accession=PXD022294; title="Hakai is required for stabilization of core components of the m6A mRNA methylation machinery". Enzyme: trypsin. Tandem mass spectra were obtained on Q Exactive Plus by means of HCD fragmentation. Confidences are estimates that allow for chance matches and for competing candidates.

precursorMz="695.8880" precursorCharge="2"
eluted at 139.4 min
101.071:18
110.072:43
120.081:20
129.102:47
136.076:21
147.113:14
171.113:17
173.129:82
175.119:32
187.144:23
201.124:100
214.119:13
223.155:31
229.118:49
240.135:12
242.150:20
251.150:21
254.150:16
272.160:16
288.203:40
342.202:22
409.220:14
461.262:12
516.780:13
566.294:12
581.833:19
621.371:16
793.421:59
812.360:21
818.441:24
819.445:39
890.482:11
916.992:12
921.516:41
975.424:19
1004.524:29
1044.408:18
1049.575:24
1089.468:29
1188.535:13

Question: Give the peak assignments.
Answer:
- 175.119: y1+ +R
- 409.220: y3+ +SF
- 621.371: y5+ +LV
- 793.421: y7+ +GD
- 921.516: y8+ +K
- 461.262: y8++
- 1049.575: y9+ +Q
- 581.833: y10++ +L
- 229.118: b2+ +DL
- 342.202: b3+ +L
- 516.780: y9-NH3++
- 201.124: a2+
- 101.071: Q immonium
- 120.081: F immonium

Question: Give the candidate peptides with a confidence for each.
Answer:
  DLLQKGDLVSFR [0.99]